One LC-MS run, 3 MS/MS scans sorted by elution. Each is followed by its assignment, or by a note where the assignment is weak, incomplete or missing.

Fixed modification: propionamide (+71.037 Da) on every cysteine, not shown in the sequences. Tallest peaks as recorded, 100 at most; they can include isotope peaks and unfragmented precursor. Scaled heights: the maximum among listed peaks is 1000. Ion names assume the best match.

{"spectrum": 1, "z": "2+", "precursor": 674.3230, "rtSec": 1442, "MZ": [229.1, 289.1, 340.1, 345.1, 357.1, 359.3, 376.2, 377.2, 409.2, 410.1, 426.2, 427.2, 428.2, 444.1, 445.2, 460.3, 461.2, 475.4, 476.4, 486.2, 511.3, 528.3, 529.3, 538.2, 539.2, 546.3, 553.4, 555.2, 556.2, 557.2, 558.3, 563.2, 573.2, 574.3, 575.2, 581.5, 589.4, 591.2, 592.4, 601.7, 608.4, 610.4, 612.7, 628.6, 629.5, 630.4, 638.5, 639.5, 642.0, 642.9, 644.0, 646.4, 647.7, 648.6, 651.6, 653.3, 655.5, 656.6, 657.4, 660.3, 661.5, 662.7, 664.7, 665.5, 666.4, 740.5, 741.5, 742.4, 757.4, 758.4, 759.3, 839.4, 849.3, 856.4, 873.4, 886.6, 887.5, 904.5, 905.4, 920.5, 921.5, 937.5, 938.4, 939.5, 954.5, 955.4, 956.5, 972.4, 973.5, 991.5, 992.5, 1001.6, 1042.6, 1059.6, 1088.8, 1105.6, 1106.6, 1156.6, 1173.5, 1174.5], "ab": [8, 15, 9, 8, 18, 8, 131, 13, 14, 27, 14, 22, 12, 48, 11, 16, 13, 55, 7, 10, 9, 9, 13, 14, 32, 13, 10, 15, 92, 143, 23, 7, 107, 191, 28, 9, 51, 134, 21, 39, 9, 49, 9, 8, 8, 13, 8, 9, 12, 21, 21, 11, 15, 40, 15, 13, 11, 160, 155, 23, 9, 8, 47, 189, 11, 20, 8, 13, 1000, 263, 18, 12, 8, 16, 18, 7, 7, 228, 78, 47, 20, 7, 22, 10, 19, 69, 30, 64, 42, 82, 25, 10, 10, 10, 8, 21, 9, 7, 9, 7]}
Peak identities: none
Leading candidate: unassigned

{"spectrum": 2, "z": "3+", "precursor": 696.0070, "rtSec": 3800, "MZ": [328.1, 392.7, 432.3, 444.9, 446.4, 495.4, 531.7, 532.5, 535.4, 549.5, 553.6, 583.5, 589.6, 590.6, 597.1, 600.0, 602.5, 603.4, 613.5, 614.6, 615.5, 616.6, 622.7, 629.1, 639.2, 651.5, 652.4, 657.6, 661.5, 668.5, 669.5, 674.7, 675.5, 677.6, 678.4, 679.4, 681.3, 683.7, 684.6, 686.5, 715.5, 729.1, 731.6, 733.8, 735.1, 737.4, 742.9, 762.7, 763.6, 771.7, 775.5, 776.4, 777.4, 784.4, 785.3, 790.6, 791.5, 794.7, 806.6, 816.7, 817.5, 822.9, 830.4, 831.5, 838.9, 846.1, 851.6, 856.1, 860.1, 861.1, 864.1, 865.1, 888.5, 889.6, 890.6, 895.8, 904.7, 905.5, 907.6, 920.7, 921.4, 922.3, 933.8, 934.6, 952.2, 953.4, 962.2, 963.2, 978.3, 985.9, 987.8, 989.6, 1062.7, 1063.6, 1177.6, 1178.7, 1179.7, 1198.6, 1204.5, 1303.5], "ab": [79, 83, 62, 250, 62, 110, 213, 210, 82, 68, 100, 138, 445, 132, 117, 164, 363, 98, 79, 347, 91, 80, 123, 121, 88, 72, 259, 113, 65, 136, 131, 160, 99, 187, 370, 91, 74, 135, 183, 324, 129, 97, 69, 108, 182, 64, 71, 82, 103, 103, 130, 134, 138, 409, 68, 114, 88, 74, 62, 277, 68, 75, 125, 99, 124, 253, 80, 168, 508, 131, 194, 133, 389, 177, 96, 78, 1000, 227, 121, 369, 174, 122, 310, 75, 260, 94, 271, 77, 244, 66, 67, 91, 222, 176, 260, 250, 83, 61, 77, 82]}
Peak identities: 432.3 y3 | 602.5 y5 | 715.5 y6 | 830.4 y7 | 614.6 y10^2 | 678.4 y11^2 | 735.1 y12^2 | 816.7 y13^2 | 860.1 y14^2 | 933.8 y15^2 | 962.2 y16^2 | 731.6 b6 | 629.1 b10^2 | 686.5 b11^2 | 742.9 b12^2 | 771.7 b13^2 | 603.4 y5 13C
Leading candidate: YGFSYLQHM(+15.99)IDLGLEQR (98%)
Precursor mass error: +0.1 ppm

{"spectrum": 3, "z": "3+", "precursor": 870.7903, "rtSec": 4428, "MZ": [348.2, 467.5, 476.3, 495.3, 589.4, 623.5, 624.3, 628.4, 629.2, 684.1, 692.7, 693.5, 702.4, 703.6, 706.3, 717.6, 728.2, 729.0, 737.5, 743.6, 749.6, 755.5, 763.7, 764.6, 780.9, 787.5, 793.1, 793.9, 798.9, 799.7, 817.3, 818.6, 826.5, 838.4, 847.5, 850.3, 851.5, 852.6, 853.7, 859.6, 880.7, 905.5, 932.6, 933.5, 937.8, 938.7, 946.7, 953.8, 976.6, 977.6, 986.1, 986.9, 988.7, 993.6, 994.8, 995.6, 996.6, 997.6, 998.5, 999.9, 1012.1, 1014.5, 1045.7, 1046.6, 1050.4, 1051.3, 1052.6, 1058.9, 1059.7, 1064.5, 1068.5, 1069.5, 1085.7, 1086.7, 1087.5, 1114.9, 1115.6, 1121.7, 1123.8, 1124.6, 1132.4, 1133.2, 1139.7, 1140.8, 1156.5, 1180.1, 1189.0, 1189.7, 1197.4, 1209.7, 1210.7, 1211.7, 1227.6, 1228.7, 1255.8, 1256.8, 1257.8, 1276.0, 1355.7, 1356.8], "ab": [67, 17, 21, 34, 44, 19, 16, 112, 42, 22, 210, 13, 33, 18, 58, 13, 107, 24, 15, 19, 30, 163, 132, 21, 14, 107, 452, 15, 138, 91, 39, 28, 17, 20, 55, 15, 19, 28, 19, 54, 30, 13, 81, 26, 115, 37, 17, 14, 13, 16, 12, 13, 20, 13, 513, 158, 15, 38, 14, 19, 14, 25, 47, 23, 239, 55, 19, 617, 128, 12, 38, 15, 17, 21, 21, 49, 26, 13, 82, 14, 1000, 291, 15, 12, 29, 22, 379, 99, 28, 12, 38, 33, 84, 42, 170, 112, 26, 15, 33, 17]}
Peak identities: none
Leading candidate: unassigned

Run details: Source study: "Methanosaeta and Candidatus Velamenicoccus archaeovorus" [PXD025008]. The sample: run type: fraction series; organism: Methanosaeta and Candidatus Velamenicoccus archaeovorus (enrichment culture); material: cells; medium: methanogenic medium with limonene as carbon source; extract: 10 000 S pellet (10kS cells); fraction: gel slice 04. The protein sample was treated with trypsin for digestion. Spectra from LTQ Orbitrap Velos, fragmentation method CID. Expect fragment mass errors of up to 0.5 m/z.